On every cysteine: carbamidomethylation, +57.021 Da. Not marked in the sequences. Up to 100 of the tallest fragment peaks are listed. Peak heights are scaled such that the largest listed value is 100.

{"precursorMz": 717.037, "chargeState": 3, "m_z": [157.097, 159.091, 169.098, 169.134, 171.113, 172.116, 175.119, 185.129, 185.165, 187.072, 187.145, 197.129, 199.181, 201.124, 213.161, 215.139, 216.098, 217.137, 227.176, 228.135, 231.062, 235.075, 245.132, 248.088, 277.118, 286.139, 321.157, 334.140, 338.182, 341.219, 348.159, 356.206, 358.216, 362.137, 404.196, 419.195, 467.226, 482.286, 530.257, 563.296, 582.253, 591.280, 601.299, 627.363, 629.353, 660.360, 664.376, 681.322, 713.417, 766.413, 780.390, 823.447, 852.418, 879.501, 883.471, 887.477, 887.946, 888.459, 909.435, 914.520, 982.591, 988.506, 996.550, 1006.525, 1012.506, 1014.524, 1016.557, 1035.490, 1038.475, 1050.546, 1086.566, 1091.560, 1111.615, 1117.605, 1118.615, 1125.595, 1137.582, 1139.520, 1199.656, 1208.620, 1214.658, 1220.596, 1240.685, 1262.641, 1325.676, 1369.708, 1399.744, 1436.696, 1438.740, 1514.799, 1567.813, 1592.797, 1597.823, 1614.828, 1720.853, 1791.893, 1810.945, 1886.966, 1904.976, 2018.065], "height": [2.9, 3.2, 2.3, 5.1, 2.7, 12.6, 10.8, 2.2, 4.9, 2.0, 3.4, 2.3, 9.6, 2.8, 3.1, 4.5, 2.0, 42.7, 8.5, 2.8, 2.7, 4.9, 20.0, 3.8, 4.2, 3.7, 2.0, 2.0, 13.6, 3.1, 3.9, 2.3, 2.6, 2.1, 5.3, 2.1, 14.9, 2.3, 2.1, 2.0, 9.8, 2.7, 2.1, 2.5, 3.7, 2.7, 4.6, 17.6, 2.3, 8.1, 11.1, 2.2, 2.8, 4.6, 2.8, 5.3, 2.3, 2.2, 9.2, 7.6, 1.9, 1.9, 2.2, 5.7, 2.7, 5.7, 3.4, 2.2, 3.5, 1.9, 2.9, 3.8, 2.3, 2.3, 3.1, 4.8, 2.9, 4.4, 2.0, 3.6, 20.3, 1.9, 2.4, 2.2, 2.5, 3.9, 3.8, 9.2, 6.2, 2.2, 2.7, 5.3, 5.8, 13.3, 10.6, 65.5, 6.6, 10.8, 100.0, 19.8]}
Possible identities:
- MLIAQRPSLTEEVVDEYR (very high)
Modified residues: none | Formula: C93H153N25O31S | Protein's organism: Streptomyces rimosus | Neutral mass: 2148.089 Da | Order taken from the database: P7-L9
Labelled peaks: 175.119 -> y1 | 185.129 -> internal IA | 187.145 -> internal LT-CO | 197.129 -> internal LT-H2O | 199.181 -> internal LI-CO | 201.124 -> internal SL | 215.139 -> internal LT | 217.137 -> a2 | 227.176 -> internal LI | 245.132 -> b2 | 321.157 -> y2-NH3 | 338.182 -> y2 | 356.206 -> internal AQR | 358.216 -> b3 | 467.226 -> y3 | 582.253 -> y4 | 681.322 -> y5 | 713.417 -> b6 | 780.390 -> y6 | 852.418 -> y14-NH3++ | 909.435 -> y7 | 1038.475 -> y8 | 1139.520 -> y9 | 1240.685 -> b11 | 1369.708 -> b12 | 1436.696 -> y12 | 1592.797 -> y13 | 1720.853 -> y14 | 1791.893 -> y15 | 1886.966 -> y16-H2O | 1904.976 -> y16 | 2018.065 -> y17

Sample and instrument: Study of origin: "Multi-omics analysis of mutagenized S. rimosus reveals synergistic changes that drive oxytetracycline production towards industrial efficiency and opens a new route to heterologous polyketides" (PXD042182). The sample was sourced from Streptomyces rimosus subsp. rimosus. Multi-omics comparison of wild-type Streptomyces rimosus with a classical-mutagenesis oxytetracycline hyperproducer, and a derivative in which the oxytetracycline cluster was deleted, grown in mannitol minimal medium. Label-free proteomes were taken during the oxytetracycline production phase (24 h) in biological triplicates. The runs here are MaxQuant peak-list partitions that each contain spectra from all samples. The sample: material: cells. Peptides were produced with trypsin as the protease. Measurements were performed with Q Exactive HF as the instrument. Peaks come from MaxQuant's processed lists, in which most multiply charged fragments are given as 1+.